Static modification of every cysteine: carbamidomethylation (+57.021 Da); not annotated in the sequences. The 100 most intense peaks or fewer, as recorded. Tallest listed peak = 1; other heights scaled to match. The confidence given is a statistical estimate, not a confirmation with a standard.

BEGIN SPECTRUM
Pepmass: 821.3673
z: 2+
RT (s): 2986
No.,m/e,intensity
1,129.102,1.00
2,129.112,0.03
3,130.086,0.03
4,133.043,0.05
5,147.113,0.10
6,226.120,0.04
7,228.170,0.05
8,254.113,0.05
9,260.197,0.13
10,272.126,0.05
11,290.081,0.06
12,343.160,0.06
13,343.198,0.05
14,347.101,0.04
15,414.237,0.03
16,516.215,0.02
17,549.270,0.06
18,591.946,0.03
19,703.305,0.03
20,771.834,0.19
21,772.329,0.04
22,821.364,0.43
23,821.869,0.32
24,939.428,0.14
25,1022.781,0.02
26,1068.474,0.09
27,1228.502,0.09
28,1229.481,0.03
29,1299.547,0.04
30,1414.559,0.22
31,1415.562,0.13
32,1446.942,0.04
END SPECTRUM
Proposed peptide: VKDACEGTTMCEIK - 0.99
Molecular formula: C65H112N18O25S3; Calculated monoisotopic mass: 1640.7208 Da; Precursor mass error: -0.5 ppm; Explained intensity: 90%; Backbone bonds with an ion: 9 of 13; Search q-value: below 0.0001; Protein match: SUEL-type lectin domain-containing protein (NEMVEDRAFT_v1g232014, A7RMJ6); Location: 205-218; Taxon: Nematostella vectensis
Identified fragments: 147.113 y1 | 260.197 y2 | 549.270 y4 | 939.428 y8 | 1068.474 y9 | 1228.502 y10 | 1299.547 y11 | 1414.559 y12 | 771.834 y13(2+) | 228.170 b2 | 343.198 b3 | 414.237 b4 | 703.305 b6 | 129.102 y1-H2O | 130.086 y1-NH3 | 821.364 precursor(2+) | 290.081 CE internal | 347.101 DAC internal | 133.043 immonium C(cam) | 772.329 y13(2+)+i | 821.869 precursor(2+)+i | 1415.562 y12+i

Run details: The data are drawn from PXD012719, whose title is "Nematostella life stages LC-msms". Sample source (organism): Nematostella vectensis. Proteins were cut into peptides with trypsin. Instrument: Q Exactive; fragmentation: HCD.